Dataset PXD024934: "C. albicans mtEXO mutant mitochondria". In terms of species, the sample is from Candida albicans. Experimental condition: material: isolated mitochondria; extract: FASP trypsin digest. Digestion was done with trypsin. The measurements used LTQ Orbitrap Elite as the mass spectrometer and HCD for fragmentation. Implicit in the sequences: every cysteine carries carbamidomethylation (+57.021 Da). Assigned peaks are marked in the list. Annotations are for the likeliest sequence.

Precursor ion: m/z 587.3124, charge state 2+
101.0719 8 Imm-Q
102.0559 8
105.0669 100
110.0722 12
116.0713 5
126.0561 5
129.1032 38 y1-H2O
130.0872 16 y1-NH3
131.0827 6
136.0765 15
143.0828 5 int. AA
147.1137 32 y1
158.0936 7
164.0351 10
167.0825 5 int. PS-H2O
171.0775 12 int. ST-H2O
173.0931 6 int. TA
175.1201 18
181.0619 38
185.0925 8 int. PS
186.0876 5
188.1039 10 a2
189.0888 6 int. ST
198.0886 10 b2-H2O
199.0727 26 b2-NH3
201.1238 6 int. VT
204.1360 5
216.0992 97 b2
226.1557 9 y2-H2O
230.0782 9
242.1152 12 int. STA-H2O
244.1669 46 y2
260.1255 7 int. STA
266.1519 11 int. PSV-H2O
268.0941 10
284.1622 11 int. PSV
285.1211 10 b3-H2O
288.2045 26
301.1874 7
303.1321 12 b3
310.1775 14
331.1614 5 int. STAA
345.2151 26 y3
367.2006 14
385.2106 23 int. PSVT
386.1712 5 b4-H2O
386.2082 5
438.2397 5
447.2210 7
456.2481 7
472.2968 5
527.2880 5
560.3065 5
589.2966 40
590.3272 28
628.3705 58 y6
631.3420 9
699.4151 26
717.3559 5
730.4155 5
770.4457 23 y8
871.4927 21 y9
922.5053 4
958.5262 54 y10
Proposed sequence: SQSTAAPSVTPK
Estimated confidence: confident
Monoisotopic mass: 1172.6037 Da
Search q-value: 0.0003
Protein's organism: Candida albicans
Neutral mass: 1172.610 Da
Residues the ladder does not order: S1-Q2, P7-V9